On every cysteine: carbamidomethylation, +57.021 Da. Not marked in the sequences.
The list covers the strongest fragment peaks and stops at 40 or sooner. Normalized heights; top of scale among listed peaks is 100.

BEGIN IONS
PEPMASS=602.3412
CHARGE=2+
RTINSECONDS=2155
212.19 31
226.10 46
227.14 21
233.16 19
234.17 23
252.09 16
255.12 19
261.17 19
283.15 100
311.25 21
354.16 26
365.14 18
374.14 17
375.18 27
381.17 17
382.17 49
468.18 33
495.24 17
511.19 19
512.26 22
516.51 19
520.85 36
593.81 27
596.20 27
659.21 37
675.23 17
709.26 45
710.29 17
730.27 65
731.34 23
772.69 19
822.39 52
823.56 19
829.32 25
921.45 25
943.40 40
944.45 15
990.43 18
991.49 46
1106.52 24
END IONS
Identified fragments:
y_2 +SK: 234.17
y_3 +F: 381.17
y_4 +S: 468.18
y_5 +Q: 596.20
y_6 +I: 709.26
y_7 +I: 822.39
y_8 +V: 921.45
y_10 +GQ: 1106.52
b_3 +PGQ: 283.15
b_4 +V: 382.17
b_5 +I: 495.24
b_4-NH3: 365.14
a_3: 255.12
a_4: 354.16
y_6 iso1: 710.29
y_7 iso1: 823.56
Interpretation: PGQVIIQSFSK [secure]
Mods: none
Chemical formula: C55H90N14O16
Precursor error: +1.6 ppm
Bond coverage: 8 of 10
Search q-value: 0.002
Protein's organism: Bacillus subtilis
Measured neutral mass: 1202.668 Da

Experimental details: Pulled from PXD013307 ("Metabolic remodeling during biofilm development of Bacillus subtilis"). Derived from Bacillus subtilis subsp. subtilis NCIB 3610 = ATCC 6051 = DSM 10. Experimental condition: strain: NCIB 3610; material: pellicle biofilm cells; time: 28 h. The protease used was trypsin. Fragmentation by HCD. The fragment scans are low resolution (about ±0.5 m/z).